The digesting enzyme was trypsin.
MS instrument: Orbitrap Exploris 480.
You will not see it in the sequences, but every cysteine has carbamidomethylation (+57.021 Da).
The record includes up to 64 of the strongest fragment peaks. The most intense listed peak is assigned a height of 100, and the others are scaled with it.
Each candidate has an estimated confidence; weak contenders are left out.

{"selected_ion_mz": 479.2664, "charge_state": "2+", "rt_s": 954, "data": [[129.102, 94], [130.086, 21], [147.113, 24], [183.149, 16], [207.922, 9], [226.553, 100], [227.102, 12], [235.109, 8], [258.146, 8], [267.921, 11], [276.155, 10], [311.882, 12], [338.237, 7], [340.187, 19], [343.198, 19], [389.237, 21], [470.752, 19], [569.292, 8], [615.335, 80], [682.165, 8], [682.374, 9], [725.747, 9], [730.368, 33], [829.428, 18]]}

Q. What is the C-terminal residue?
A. Lysine [K].

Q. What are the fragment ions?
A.
ion	m/z
y1	147.113
y2	276.155
y3	389.237
y5	615.335
y6	730.368
y7	829.428
b3	343.198
b5	569.292
b6	682.374
y1-H2O	129.102
y1-NH3	130.086
y2-H2O	258.146
p-NH3^2+	470.752
PE internal	227.102
PEL internal	340.187

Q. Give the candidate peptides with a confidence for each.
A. KVDPELEK (0.99)

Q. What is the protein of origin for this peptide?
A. methylmalonyl-CoA mutase (ENT78_06645, A0A7V4KDX9, Fervidobacterium pennivorans), residues 478 to 485 (not unique: other genes encoding it, 3).